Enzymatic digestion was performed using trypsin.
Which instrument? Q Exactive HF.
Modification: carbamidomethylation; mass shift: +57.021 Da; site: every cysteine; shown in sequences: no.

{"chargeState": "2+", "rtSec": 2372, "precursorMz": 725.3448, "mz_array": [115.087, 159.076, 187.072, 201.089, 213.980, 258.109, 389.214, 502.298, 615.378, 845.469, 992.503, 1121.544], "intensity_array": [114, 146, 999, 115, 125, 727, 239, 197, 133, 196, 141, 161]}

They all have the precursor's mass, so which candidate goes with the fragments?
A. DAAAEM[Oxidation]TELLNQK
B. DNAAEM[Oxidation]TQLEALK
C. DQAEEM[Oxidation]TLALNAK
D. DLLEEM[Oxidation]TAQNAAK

Best fit: A

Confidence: 90%
Labelled peaks: 389.214 y3, 502.298 y4, 615.378 y5, 845.469 y7, 992.503 y8, 1121.544 y9, 187.072 b2, 258.109 b3, 159.076 a2, 201.089 AE internal